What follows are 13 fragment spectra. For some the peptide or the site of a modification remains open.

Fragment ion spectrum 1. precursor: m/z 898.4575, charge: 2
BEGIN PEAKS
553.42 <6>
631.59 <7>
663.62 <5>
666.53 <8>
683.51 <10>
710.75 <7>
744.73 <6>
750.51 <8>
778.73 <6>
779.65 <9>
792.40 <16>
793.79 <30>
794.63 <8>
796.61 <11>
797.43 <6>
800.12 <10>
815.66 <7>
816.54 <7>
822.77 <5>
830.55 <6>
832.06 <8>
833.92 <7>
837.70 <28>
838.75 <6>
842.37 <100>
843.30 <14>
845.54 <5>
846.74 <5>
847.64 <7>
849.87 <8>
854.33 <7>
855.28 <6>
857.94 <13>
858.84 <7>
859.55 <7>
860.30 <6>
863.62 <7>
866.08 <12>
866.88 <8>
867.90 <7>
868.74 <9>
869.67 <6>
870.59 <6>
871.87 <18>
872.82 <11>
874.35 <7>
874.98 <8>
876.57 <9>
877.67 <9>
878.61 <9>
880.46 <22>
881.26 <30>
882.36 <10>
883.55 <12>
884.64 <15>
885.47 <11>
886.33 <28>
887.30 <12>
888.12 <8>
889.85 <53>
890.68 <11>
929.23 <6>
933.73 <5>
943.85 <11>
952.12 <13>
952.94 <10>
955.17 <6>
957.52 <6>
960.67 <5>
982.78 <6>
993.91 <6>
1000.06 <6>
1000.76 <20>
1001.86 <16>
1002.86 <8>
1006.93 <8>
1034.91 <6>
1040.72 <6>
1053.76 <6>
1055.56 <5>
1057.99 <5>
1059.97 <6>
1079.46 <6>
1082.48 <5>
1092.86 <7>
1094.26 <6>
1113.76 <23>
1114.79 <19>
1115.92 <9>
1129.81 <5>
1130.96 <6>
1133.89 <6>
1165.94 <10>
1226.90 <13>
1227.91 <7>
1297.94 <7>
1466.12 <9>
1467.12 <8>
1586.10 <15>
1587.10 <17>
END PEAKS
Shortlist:
- QSDPAALLYSSGTTGLSK (very likely)
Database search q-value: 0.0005
Fragment matches:
* 663.62 = y7
* 750.51 = y8
* 837.70 = y9
* 1000.76 = y10
* 1113.76 = y11
* 1226.90 = y12
* 1297.94 = y13
* 1466.12 = y15
* 683.51 = b7
* 796.61 = b8
* 1133.89 = b11
* 982.78 = y10-H2O
* 553.42 = b6-NH3
* 666.53 = b7-NH3
* 778.73 = b8-H2O
* 779.65 = b8-NH3
* 889.85 = prec-H2O(2+)
* 797.43 = b8 M+1
* 838.75 = y9 M+1
* 1001.86 = y10 M+1
* 1114.79 = y11 M+1
* 1227.91 = y12 M+1
* 1467.12 = y15 M+1

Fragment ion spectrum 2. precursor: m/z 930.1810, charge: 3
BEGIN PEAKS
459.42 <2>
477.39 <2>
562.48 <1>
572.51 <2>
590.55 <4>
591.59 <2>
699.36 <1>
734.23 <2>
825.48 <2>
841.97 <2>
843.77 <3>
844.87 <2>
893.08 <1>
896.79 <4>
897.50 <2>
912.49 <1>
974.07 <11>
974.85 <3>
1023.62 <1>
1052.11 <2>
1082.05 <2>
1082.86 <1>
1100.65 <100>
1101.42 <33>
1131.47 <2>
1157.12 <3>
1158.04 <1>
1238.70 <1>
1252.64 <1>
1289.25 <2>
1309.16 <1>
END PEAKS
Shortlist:
- VITYIPGVSPLPIWGLPSVLSAHDEK (toss-up)
Fragment matches:
* 1157.12 = y22(2+)
* 897.50 = y25(3+)
* 477.39 = b4
* 590.55 = b5
* 843.77 = b8
* 591.59 = b5 M+1
* 844.87 = b8 M+1

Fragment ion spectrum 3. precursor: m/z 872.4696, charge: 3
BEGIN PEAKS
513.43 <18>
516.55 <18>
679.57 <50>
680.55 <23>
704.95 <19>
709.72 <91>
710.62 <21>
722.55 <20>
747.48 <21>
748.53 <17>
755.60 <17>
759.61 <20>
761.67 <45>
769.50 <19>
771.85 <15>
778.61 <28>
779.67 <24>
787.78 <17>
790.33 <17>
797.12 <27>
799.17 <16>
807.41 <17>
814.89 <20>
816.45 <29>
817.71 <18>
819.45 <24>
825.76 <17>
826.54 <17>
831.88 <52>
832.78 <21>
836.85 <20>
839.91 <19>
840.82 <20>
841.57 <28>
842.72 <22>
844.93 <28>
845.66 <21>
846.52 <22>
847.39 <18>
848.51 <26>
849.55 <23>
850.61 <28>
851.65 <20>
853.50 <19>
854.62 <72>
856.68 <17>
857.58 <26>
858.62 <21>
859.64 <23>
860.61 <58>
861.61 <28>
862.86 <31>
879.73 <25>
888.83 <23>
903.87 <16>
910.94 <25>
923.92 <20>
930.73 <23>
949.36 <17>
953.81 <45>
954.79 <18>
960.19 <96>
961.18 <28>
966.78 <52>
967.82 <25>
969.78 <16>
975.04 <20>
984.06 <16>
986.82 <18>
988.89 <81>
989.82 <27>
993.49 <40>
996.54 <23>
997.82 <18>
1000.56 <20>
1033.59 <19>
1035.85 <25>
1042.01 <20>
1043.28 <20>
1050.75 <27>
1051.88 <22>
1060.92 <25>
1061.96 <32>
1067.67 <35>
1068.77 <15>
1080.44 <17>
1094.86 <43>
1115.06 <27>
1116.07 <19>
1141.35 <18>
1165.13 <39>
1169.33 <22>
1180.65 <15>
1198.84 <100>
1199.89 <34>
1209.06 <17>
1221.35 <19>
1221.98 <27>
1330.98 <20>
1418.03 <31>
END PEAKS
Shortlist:
- AVGGGGLDAAALGGMPLLQSTVYEVLR (very likely)
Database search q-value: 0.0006; Organism: Selaginella moellendorffii
Fragment matches:
* 516.55 = y4
* 679.57 = y5
* 778.61 = y6
* 879.73 = y7
* 966.78 = y8
* 1094.86 = y9
* 1418.03 = y12
* 709.72 = y12(2+)
* 888.83 = y16(2+)
* 769.50 = b10
* 953.81 = b12
* 1067.67 = b14
* 1198.84 = b15
* 761.67 = b18(2+)
* 825.76 = b19(2+)
* 1050.75 = b23(2+)
* 1221.35 = b26(2+)
* 954.79 = b12 M+1
* 967.82 = y8 M+1
* 1068.77 = b14 M+1
* 1199.89 = b15 M+1

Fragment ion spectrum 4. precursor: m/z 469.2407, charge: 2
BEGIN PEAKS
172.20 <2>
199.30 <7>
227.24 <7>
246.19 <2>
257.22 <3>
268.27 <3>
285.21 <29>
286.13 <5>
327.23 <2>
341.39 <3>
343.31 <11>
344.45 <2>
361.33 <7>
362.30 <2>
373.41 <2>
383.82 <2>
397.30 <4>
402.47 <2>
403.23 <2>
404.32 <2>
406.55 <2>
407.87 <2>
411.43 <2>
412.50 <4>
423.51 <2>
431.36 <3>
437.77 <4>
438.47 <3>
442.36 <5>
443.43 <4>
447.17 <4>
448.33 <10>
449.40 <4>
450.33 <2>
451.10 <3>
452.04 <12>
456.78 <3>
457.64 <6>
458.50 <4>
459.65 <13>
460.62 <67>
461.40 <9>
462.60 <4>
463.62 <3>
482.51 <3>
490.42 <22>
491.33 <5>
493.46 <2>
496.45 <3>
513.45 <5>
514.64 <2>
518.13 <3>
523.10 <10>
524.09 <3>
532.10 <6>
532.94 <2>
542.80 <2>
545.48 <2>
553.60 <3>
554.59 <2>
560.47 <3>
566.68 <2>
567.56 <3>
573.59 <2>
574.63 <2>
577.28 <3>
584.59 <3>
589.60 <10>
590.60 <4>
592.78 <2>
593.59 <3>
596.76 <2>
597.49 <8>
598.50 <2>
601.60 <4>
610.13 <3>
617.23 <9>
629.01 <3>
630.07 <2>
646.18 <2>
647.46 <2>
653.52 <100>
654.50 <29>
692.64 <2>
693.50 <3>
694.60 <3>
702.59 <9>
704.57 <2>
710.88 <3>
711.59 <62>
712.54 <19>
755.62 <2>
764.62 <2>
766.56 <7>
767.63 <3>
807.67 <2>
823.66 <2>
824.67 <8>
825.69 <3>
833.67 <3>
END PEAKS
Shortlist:
- NGLYESVR (near certain)
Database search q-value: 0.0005; Organism: Selaginella moellendorffii
Fragment matches:
* 361.33 = y3
* 490.42 = y4
* 653.52 = y5
* 766.56 = y6
* 172.20 = b2
* 285.21 = b3
* 448.33 = b4
* 577.28 = b5
* 343.31 = y3-H2O
* 268.27 = b3-NH3
* 431.36 = b4-NH3
* 460.62 = prec-H2O(2+)
* 362.30 = y3 M+1
* 449.40 = b4 M+1
* 491.33 = y4 M+1
* 654.50 = y5 M+1
* 767.63 = y6 M+1

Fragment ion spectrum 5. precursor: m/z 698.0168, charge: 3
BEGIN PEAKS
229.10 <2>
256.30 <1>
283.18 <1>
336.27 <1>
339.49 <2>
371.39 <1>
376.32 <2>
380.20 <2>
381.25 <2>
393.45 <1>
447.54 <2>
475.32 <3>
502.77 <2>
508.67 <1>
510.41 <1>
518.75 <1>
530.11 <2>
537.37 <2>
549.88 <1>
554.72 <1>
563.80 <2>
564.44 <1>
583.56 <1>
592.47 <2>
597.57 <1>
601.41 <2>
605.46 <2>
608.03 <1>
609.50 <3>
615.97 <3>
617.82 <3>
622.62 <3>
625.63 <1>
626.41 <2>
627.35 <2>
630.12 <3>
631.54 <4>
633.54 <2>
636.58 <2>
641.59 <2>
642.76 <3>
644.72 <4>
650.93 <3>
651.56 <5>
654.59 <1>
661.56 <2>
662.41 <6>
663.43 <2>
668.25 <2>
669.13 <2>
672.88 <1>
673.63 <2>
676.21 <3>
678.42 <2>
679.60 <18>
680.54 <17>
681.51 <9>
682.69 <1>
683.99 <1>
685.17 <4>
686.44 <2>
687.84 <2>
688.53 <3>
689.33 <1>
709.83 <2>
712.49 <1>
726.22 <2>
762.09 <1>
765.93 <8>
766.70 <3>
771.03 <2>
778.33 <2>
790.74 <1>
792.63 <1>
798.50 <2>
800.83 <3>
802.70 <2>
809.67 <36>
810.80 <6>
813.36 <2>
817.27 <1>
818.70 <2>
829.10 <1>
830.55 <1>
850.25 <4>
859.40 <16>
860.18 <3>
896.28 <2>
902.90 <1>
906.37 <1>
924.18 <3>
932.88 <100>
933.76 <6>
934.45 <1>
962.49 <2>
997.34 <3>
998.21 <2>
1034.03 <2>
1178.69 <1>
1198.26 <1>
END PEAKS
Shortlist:
- VEFVSETAGLYLADDGHLR (near certain)
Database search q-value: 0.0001
Fragment matches:
* 650.93 = y12(2+)
* 765.93 = y14(2+)
* 809.67 = y15(2+)
* 859.40 = y16(2+)
* 932.88 = y17(2+)
* 475.32 = b4

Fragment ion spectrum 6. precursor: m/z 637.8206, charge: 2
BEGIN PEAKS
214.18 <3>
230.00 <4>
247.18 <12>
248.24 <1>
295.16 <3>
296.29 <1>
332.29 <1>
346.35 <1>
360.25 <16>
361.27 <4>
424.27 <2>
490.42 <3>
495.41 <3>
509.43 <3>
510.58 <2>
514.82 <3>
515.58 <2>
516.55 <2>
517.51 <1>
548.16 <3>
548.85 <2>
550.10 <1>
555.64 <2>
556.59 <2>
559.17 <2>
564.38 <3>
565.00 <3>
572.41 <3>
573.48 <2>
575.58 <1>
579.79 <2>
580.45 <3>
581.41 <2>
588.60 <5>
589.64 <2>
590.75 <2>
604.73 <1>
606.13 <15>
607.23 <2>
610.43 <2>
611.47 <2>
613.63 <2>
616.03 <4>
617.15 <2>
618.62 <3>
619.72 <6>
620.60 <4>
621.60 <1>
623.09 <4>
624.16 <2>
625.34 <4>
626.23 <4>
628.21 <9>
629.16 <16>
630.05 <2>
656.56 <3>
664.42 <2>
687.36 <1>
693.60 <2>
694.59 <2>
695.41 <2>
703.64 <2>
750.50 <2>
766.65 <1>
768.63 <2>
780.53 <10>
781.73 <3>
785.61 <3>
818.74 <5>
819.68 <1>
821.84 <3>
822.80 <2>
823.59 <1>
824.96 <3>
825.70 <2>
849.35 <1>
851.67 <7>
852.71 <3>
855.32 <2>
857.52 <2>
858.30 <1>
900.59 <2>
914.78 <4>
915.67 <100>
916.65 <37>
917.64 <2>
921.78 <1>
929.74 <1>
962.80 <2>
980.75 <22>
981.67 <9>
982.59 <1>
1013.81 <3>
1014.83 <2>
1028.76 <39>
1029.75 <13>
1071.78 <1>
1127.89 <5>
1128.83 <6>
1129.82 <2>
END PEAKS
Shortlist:
- VM(ox)IPDNVEVDK (near certain)
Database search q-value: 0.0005
Fragment matches:
* 490.42 = y4
* 818.74 = y7
* 915.67 = y8
* 1028.76 = y9
* 588.60 = y10(2+)
* 247.18 = b2
* 360.25 = b3
* 785.61 = b7
* 914.78 = b8
* 1013.81 = b9
* 1128.83 = b10
* 629.16 = prec-H2O(2+)
* 819.68 = y7 M+1
* 916.65 = y8 M+1
* 1014.83 = b9 M+1
* 1029.75 = y9 M+1
* 1129.82 = b10 M+1

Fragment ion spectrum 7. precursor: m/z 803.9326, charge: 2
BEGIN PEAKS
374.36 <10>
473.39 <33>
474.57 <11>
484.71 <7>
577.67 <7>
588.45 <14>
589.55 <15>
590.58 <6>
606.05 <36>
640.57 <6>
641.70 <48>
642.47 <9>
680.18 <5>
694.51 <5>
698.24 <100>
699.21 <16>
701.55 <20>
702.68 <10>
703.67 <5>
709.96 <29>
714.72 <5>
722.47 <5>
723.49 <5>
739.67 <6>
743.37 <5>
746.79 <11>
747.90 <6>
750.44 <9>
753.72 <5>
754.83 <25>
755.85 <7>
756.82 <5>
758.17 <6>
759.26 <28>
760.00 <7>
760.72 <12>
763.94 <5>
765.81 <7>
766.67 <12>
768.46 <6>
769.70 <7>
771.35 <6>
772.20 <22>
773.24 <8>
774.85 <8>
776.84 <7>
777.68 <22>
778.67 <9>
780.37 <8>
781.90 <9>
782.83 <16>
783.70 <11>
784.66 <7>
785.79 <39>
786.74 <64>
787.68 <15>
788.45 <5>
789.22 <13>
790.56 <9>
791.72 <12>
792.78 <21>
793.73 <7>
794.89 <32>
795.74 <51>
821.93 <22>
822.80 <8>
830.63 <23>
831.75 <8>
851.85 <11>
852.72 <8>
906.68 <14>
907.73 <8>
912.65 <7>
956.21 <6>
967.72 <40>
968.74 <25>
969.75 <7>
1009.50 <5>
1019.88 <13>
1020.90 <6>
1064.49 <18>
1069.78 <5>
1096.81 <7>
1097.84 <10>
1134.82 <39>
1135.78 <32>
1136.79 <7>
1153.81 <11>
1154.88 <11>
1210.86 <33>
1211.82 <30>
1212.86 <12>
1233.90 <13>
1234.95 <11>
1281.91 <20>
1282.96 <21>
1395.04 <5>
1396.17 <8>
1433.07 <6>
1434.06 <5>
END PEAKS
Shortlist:
- VLLAGGEHELDVAQR (near certain)
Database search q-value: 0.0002
Fragment matches:
* 374.36 = y3
* 473.39 = y4
* 588.45 = y5
* 701.55 = y6
* 830.63 = y7
* 967.72 = y8
* 484.71 = y8(2+)
* 1096.81 = y9
* 1153.81 = y10
* 577.67 = y10(2+)
* 1210.86 = y11
* 606.05 = y11(2+)
* 1281.91 = y12
* 641.70 = y12(2+)
* 1395.04 = y13
* 698.24 = y13(2+)
* 754.83 = y14(2+)
* 640.57 = b7
* 777.68 = b8
* 906.68 = b9
* 1019.88 = b10
* 1134.82 = b11
* 1233.90 = b12
* 1433.07 = b14
* 794.89 = prec-H2O(2+)
* 474.57 = y4 M+1
* 702.68 = y6 M+1
* 778.67 = b8 M+1
* 831.75 = y7 M+1
* 907.73 = b9 M+1
* 968.74 = y8 M+1
* 1020.90 = b10 M+1
* 1135.78 = b11 M+1
* 1211.82 = y11 M+1
* 1234.95 = b12 M+1
* 1434.06 = b14 M+1

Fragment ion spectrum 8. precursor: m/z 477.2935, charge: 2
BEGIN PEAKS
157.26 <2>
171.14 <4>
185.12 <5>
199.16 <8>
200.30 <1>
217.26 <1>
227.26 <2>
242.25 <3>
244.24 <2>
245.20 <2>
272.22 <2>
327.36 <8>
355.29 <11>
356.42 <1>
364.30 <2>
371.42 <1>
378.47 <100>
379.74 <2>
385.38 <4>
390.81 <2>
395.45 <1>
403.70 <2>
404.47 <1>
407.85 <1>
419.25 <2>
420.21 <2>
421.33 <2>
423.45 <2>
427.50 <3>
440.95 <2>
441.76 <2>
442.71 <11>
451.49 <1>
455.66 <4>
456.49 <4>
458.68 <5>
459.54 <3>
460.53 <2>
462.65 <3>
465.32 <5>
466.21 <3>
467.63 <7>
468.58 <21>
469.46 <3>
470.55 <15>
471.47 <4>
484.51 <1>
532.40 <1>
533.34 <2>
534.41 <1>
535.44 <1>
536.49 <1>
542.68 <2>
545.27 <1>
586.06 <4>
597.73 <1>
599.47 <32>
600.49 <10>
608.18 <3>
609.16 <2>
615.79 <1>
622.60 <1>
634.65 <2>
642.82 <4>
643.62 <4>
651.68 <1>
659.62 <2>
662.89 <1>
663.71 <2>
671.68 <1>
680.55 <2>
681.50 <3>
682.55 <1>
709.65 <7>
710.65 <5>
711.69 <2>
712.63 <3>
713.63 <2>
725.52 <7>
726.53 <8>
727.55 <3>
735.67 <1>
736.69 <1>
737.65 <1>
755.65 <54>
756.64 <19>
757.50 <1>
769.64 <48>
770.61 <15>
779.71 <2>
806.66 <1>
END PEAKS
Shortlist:
- ALGIEPVVR (near certain)
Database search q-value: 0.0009
Fragment matches:
* 470.55 = y4
* 599.47 = y5
* 712.63 = y6
* 769.64 = y7
* 185.12 = b2
* 242.25 = b3
* 779.71 = b8
* 327.36 = a4
* 355.29 = b4 or y3-H2O
* 468.58 = prec-H2O(2+)
* 471.47 = y4 M+1
* 600.49 = y5 M+1
* 713.63 = y6 M+1
* 770.61 = y7 M+1

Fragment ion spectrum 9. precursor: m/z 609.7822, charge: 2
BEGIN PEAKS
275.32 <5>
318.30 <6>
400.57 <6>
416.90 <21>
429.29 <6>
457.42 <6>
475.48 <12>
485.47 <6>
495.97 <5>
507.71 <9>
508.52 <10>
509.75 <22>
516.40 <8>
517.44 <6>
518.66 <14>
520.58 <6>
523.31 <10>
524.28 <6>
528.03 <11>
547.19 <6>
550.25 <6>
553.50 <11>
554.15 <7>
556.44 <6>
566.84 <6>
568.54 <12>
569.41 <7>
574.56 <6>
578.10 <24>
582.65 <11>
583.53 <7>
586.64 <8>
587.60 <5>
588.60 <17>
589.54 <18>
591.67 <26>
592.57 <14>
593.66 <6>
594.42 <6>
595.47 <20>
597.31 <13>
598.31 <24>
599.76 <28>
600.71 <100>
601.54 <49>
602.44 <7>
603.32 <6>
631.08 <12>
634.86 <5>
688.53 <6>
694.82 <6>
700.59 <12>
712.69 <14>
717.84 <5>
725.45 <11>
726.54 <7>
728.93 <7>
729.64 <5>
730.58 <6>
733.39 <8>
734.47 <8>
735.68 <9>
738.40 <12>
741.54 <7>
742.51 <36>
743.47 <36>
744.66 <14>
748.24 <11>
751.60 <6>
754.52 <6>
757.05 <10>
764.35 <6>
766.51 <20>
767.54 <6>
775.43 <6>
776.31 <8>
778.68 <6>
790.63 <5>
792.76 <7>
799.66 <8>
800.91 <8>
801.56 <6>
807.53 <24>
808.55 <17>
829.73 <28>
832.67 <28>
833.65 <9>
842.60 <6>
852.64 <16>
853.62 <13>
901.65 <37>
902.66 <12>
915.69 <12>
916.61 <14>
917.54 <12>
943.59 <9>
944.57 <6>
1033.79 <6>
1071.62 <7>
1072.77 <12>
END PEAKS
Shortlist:
- M(ox)GLYDM(ox)VMVK (likely)
- M(ox)GLYDMVM(ox)VK (long shot)
Organism: Selaginella moellendorffii
Fragment matches (top candidate):
* 738.40 = y6
* 901.65 = y7
* 507.71 = y8(2+)
* 1071.62 = y9
* 318.30 = b3
* 743.47 = b6
* 600.71 = prec-H2O(2+)
* 744.66 = b6 M+1
* 902.66 = y7 M+1

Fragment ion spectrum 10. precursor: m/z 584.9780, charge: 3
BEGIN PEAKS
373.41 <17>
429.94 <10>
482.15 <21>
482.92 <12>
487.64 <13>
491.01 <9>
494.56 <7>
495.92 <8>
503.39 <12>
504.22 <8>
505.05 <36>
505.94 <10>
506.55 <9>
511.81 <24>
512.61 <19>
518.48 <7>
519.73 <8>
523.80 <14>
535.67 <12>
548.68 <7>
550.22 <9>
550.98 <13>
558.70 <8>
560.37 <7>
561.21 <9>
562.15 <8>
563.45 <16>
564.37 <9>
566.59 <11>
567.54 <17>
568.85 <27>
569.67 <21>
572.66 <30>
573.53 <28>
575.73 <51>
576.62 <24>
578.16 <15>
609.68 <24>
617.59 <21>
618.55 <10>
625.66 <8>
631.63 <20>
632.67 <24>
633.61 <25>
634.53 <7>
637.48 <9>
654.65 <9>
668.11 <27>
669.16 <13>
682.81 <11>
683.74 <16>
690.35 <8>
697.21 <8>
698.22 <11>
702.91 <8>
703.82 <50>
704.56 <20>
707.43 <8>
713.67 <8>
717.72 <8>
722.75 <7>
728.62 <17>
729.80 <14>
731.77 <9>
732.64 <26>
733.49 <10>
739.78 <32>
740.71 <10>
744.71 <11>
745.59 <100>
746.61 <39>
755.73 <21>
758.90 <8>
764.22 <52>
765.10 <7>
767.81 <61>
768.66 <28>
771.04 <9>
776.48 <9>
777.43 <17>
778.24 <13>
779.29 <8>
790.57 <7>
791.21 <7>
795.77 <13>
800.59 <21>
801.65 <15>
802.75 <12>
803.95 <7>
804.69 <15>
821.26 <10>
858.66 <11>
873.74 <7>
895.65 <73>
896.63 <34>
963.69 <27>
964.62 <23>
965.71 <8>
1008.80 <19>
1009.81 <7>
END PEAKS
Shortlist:
- LLQYVDYINQNIEK (near certain)
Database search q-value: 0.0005; Organism: Selaginella moellendorffii
Fragment matches:
* 503.39 = y4
* 631.63 = y5
* 745.59 = y6
* 858.66 = y7
* 429.94 = y7(2+)
* 764.22 = y12(2+)
* 518.48 = b4
* 617.59 = b5
* 732.64 = b6
* 895.65 = b7
* 1008.80 = b8
* 505.05 = b8(2+)
* 739.78 = b12(2+)
* 495.92 = b8-H2O(2+)
* 733.49 = b6 M+1
* 746.61 = y6 M+1
* 896.63 = b7 M+1
* 1009.81 = b8 M+1

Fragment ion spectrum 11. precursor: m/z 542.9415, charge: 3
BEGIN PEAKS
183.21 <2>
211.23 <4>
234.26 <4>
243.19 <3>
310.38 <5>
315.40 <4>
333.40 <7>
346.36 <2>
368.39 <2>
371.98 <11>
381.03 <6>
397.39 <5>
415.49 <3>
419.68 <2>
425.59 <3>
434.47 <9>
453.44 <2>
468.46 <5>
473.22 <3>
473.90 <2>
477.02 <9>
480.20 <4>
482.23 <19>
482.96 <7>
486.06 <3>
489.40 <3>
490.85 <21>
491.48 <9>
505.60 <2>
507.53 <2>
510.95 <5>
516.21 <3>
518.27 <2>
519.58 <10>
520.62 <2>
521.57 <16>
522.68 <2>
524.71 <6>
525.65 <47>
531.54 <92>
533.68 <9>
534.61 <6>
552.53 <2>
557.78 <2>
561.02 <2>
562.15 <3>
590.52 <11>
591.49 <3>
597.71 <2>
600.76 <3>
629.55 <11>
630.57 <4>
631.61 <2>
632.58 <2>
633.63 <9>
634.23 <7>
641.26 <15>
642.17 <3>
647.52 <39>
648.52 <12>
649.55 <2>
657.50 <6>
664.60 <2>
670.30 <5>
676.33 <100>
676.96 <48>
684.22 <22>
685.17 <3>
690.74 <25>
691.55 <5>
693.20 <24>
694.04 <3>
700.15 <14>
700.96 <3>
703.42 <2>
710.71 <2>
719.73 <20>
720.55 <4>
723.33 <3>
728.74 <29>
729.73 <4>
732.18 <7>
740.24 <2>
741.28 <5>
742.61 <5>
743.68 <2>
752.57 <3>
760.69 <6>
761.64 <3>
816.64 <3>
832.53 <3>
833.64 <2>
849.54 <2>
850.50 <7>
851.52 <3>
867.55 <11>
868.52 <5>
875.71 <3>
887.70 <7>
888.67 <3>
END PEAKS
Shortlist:
- GNAGSHDLDLGTQTIK (near certain)
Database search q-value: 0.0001
Fragment matches:
* 489.40 = y4
* 590.52 = y5
* 647.52 = y6
* 760.69 = y7
* 875.71 = y8
* 693.20 = y13(2+)
* 728.74 = y14(2+)
* 243.19 = b3
* 752.57 = b8
* 867.55 = b9
* 434.47 = b9(2+)
* 490.85 = b10(2+)
* 519.58 = b11(2+)
* 629.55 = y6-H2O
* 719.73 = y14-H2O(2+)
* 684.22 = y13-H2O(2+) or b14(2+)
* 591.49 = y5 M+1
* 648.52 = y6 M+1
* 761.64 = y7 M+1
* 868.52 = b9 M+1

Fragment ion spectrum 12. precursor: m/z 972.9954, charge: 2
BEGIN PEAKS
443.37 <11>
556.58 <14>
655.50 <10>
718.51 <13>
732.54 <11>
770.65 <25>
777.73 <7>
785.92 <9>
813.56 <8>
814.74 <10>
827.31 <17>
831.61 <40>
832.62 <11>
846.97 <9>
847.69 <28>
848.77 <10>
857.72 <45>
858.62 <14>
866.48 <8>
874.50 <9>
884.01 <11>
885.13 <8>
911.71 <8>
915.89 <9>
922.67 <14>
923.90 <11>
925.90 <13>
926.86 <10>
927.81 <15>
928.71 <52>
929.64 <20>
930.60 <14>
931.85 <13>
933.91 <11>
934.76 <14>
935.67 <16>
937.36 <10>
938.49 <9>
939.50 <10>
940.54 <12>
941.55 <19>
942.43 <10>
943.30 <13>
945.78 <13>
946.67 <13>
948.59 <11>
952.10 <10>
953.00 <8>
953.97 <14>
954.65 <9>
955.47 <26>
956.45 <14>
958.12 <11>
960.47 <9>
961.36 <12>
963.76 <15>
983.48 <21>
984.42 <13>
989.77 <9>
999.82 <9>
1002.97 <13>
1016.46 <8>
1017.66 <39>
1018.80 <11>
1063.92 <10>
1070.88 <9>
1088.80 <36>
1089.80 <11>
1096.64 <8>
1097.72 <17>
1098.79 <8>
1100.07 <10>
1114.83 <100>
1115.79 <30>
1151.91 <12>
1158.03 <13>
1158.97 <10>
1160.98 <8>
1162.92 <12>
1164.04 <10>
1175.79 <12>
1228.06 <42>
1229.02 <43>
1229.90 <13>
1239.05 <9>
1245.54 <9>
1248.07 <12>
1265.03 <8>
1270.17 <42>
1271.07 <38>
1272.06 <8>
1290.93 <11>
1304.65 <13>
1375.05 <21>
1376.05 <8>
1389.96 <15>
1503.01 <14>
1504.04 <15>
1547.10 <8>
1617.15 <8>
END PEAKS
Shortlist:
- VDQVEFIWASDVINGPR (near certain)
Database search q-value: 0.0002
Fragment matches:
* 443.37 = y4
* 556.58 = y5
* 655.50 = y6
* 770.65 = y7
* 857.72 = y8
* 928.71 = y9
* 1114.83 = y10
* 1228.06 = y11
* 1375.05 = y12
* 1504.04 = y13
* 718.51 = b6
* 831.61 = b7
* 1017.66 = b8
* 1088.80 = b9
* 1175.79 = b10
* 1290.93 = b11
* 1389.96 = b12
* 1503.01 = b13
* 1617.15 = b14
* 911.71 = y9-NH3
* 813.56 = b7-H2O
* 999.82 = b8-H2O
* 832.62 = b7 M+1
* 858.62 = y8 M+1
* 929.64 = y9 M+1
* 1018.80 = b8 M+1
* 1089.80 = b9 M+1
* 1115.79 = y10 M+1
* 1376.05 = y12 M+1

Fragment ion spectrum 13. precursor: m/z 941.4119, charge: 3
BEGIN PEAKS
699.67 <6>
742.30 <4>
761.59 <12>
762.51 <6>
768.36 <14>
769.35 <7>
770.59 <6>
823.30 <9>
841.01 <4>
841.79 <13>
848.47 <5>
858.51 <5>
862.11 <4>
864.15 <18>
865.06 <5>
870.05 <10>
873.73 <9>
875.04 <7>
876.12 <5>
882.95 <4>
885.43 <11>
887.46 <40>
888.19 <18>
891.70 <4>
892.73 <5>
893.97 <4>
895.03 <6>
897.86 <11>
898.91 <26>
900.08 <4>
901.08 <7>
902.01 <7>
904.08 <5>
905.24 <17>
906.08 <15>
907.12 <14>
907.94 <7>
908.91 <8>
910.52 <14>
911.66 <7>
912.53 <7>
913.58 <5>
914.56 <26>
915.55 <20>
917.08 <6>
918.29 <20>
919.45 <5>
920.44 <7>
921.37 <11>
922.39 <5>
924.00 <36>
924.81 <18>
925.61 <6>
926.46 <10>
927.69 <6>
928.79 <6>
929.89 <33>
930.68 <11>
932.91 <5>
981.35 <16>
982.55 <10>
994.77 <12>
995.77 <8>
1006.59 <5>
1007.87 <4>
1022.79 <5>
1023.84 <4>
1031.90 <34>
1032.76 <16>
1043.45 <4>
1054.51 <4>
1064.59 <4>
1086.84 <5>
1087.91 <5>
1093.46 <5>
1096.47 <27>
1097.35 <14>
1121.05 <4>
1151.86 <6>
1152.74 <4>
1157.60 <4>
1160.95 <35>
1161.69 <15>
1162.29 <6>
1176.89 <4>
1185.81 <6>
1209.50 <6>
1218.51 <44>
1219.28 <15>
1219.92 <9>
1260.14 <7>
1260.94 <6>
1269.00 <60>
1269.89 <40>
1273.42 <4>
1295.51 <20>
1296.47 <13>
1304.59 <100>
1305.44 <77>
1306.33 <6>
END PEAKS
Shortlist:
- SQATDEETNTTYSSYEM(ox)LSGHIWR (very likely)
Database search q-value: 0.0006
Fragment matches:
* 823.30 = y13(2+)
* 873.73 = y14(2+)
* 924.00 = y15(2+)
* 981.35 = y16(2+)
* 1031.90 = y17(2+)
* 1096.47 = y18(2+)
* 1160.95 = y19(2+)
* 1218.51 = y20(2+)
* 1269.00 = y21(2+)
* 870.05 = y22(3+)

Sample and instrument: Sample origin: Selaginella moellendorffii. Proteolysis was carried out with trypsin. Measured on Orbitrap Fusion Lumos. The fragment scans are low resolution (about ±0.5 m/z).